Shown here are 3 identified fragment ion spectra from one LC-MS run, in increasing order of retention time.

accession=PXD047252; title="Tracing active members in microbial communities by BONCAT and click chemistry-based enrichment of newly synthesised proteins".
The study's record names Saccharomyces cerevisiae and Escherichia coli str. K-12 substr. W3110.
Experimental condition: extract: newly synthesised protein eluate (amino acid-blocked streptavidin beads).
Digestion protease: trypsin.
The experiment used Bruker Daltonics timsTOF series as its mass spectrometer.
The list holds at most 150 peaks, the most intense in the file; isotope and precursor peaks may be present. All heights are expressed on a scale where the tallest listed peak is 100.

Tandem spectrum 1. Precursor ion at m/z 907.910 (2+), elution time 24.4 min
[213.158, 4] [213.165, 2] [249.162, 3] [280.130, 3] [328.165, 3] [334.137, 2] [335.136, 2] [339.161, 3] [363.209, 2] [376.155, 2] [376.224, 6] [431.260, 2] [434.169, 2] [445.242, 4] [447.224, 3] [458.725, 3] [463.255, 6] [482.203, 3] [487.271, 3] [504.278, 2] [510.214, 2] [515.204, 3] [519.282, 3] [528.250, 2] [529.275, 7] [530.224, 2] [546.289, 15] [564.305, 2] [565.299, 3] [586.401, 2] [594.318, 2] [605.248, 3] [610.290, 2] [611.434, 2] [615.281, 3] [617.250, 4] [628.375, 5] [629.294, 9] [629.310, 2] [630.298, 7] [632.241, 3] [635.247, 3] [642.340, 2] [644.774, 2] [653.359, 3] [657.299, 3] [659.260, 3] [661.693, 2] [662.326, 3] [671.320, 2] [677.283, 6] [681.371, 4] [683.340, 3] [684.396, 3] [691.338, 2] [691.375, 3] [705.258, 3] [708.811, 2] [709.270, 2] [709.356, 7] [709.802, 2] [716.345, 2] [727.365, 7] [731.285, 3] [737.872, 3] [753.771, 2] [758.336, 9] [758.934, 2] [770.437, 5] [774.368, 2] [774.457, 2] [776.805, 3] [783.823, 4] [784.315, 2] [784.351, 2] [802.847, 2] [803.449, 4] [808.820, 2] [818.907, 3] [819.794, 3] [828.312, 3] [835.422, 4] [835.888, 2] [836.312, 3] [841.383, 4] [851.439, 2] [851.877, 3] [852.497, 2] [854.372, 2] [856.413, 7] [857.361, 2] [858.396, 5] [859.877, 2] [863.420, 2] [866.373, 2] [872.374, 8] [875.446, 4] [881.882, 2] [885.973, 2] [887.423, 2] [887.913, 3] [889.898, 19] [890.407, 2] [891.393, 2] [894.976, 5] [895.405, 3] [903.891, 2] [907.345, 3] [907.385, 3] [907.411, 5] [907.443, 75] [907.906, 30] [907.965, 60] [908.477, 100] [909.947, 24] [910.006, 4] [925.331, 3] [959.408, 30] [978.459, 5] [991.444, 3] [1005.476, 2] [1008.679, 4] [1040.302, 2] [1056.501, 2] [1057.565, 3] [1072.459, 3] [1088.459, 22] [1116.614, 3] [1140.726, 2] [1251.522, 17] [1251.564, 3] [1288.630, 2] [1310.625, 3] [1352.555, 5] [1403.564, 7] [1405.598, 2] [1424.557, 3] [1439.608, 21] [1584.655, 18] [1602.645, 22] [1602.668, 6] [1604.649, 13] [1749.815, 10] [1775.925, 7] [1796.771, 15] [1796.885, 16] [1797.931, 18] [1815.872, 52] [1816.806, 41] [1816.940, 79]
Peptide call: VIYSTYESNETM(ox)YAK
Confidence: firm, 99%
Modifications: oxidation on M12
Intensity explained: 23%
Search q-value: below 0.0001
Stretches of unproven order: V1-I2, M12-K15
Peak labels: 213.158 -> b2+, 376.224 -> b3+, 445.242 -> b4-H2O+, 463.255 -> b4+, 528.250 -> y4+, 546.289 -> b5-H2O+, 564.305 -> b5+, 565.299 -> y5-CH4SO+, 617.250 -> y10-H2O++, 629.294 -> y5+, 630.298 -> y5+ 13C, 709.356 -> b6-H2O+, 727.365 -> b6+, 758.336 -> y6+, 854.372 -> y7-H2O+, 856.413 -> b7+, 872.374 -> y7+, 907.906 -> precursor++, 959.408 -> y8+, 1088.459 -> y9+, 1251.522 -> y10+, 1352.555 -> y11+, 1439.608 -> y12+, 1584.655 -> y13-H2O+, 1602.668 -> y13+

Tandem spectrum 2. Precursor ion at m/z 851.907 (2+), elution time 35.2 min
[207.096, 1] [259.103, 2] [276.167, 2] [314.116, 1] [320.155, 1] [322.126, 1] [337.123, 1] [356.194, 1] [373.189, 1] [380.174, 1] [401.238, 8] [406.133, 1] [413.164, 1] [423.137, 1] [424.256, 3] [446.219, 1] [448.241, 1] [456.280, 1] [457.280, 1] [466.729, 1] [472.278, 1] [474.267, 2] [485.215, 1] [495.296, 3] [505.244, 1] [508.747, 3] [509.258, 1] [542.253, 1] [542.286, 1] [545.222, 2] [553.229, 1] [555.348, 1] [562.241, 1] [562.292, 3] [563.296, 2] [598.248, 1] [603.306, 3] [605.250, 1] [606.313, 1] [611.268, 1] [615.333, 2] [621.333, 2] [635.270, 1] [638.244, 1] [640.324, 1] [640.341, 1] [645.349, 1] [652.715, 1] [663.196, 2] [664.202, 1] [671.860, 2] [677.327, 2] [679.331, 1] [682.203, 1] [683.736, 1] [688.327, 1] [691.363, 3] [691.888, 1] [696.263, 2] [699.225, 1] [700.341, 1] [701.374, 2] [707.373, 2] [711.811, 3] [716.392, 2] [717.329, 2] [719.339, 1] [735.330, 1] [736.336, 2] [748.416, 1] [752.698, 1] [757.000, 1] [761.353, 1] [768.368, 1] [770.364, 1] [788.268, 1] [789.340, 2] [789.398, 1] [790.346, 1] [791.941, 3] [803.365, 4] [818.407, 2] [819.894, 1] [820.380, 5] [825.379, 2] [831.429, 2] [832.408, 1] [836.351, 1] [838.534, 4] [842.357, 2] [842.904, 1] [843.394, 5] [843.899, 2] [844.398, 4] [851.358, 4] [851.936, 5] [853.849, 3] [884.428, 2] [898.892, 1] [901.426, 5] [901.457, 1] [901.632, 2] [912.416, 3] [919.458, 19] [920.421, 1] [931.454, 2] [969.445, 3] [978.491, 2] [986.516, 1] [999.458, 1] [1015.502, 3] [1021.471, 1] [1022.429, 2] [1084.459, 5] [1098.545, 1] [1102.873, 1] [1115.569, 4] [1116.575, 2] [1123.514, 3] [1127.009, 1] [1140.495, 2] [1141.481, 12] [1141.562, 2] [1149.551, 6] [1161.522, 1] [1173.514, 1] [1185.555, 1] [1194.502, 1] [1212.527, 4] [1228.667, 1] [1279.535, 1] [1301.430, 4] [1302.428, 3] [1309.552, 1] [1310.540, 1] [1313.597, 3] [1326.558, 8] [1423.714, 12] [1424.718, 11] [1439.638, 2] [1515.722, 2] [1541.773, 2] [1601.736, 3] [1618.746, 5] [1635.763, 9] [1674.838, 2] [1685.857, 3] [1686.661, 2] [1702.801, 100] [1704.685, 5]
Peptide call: YDFKGNFDLEGLER
Confidence: good, 90%
Modifications: none
Intensity explained: 31%
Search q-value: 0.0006
Stretches of unproven order: D2-K4, G5-N6, G11-L12, E13-R14
Peak labels: 474.267 -> y4+, 485.215 -> b8-H2O++, 542.253 -> b9-NH3++, 603.306 -> y5+, 635.270 -> b11-NH3++, 700.341 -> b12++, 716.392 -> y6+, 770.364 -> y13++, 831.429 -> y7+, 842.904 -> precursor-H2O++, 843.394 -> precursor-NH3++, 843.899 -> precursor-NH3++ 13C, 844.398 -> precursor-NH3++ 13C2, 978.491 -> y8+, 1149.551 -> y10+, 1212.527 -> b10-NH3+, 1702.801 -> precursor+

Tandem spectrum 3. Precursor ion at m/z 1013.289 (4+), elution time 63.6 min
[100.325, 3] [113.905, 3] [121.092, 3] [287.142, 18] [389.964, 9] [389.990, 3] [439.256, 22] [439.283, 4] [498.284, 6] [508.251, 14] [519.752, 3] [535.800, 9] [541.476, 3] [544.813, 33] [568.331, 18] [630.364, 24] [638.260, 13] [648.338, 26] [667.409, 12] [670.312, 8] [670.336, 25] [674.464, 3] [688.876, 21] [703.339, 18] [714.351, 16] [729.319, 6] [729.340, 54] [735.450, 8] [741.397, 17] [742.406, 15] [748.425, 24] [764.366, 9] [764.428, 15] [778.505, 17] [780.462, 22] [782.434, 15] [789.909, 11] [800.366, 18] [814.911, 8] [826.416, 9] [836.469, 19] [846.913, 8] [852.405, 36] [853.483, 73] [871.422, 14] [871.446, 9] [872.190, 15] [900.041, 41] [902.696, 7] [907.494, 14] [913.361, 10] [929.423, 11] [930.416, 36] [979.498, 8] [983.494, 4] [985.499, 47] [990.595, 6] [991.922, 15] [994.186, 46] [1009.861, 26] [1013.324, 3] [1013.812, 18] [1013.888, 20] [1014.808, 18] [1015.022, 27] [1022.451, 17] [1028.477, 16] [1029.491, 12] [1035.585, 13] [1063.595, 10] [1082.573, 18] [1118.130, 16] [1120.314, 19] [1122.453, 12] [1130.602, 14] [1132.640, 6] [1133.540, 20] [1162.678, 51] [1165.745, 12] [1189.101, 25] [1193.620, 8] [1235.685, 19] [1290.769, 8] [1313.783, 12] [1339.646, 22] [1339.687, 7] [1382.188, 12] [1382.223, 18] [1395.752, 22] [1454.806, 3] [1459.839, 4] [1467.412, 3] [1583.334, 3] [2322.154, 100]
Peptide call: DVAVLNQLPLVQPEIVPVGATIDDTLPITVEAPEAC(cam)PR
Confidence: good, 90%
Modifications: carbamidomethylation on C36
Intensity explained: 25%
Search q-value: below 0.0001
Stretches of unproven order: D1-L5, N6-L8, P9-L10, Q12-V16, P17-L26, P27-T29, P33-R38
Peak labels: 439.256 -> PEIV internal, 498.284 -> b5+, 670.336 -> y12++, 729.340 -> y6+, 800.366 -> y7+, 826.416 -> y15-NH3++, 853.483 -> b8+, 929.423 -> y8+, 1028.477 -> y9+, 1063.595 -> b10+, 1162.678 -> b11+, 1339.687 -> y12+, 2322.154 -> y22+